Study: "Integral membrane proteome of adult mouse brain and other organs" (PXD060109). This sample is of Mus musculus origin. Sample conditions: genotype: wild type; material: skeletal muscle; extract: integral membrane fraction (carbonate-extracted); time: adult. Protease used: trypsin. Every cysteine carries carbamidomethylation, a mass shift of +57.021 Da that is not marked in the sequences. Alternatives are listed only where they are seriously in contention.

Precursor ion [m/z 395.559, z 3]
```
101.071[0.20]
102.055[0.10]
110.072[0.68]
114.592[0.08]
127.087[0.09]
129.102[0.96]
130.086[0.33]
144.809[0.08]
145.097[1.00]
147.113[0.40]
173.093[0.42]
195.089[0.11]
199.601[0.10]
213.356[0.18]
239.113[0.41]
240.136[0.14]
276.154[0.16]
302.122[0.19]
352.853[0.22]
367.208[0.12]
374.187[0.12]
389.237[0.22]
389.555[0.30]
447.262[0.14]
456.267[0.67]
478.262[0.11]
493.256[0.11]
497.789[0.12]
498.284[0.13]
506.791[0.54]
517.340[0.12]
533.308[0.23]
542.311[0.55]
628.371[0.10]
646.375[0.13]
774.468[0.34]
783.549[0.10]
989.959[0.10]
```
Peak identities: 102.055 [imm E], 110.072 [imm H], 129.102 [y1-H2O], 130.086 [y1-NH3], 145.097 [a2], 147.113 [y1], 173.093 [b2], 239.113 [internal TH], 276.154 [y2], 367.208 [internal THK], 389.237 [y3], 389.555 [parent-H2O³⁺], 447.262 [y7-H2O²⁺], 456.267 [y7²⁺], 497.789 [y8-H2O²⁺], 498.284 [y8-NH3²⁺], 506.791 [y8²⁺], 517.340 [y4], 533.308 [y9-H2O²⁺], 542.311 [y9²⁺], 628.371 [y5-H2O], 646.375 [y5], 774.468 [y6]
Candidates:
* TATHKEKLEK: high
Modifications: none
Formula: C51H89N15O17
Monoisotopic mass: 1183.6561 Da
Intensity explained: 81%
From protein: Triadin (Trdn, E9Q9K5)